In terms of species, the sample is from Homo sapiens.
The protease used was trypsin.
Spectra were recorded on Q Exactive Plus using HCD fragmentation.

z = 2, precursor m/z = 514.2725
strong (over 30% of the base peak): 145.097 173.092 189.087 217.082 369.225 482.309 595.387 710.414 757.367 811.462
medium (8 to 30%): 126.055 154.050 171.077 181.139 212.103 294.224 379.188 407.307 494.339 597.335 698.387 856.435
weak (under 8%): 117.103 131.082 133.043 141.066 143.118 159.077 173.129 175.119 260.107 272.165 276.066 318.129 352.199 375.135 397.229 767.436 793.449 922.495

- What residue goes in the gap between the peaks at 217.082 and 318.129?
  The two peaks differ by 101.047; this matches threonine (T), residue mass 101.048.

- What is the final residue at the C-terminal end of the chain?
  Arginine, R.

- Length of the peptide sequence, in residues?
  Its length is 9 residues.

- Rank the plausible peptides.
  SETDTSLIR[Label:13C(6)]
Probability: 0.99

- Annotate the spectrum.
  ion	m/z
y1	181.14
y2	294.22
y3	407.31
y4	494.34
y5	595.39
y6	710.41
y7	811.46
b2	217.08
b3	318.13
y7-H2O	793.45
y7-H2O^2	397.23
y8-H2O	922.50
a2	189.09

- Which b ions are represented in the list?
  b2 and b3.

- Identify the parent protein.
  T-complex protein 1 subunit zeta (CCT6A, P40227), residues 200 to 208.

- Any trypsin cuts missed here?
  None.

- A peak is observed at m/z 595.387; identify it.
  The peak at m/z 595.387 is the ion y5, which here means the last 5 residues (TSLIR), charge 1+.